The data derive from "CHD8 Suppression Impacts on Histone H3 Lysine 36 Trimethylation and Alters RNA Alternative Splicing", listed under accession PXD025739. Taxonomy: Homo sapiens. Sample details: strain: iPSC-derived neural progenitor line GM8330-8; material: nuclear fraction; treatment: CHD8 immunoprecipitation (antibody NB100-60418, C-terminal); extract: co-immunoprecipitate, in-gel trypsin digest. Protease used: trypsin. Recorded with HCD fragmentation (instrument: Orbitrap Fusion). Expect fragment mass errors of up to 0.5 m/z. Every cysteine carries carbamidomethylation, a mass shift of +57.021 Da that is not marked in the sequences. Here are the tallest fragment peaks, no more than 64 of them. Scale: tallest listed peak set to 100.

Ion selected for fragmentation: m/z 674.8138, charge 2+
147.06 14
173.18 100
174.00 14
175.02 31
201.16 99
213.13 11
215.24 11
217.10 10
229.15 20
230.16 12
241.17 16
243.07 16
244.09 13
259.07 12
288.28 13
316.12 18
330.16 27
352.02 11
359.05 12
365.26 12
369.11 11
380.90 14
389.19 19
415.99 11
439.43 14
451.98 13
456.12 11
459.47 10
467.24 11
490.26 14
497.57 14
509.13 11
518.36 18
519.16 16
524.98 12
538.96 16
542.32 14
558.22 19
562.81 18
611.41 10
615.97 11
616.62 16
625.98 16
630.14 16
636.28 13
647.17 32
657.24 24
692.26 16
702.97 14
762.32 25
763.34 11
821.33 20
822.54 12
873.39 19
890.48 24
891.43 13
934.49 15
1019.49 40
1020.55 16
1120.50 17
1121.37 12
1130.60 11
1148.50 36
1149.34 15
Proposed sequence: SLEEQDQ(+0.98)ETLR
Match confidence: fairly confident
Modified residues: deamidation on Q7 | Monoisotopic mass: 1347.6154 Da | Explained intensity: 45% | Backbone bonds with an ion: 9 of 10 | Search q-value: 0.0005 | Organism: Homo sapiens | Neutral mass: 1347.613 Da
Labelled peaks:
mz,ion
175.02,y1
288.28,y2
389.19,y3
518.36,y4
647.17,y5
762.32,y6
890.48,y7
1019.49,y8
1148.50,y9
201.16,b2
330.16,b3
873.39,y7-NH3
173.18,a2
763.34,y6 13C
891.43,y7 13C
1020.55,y8 13C
1149.34,y9 13C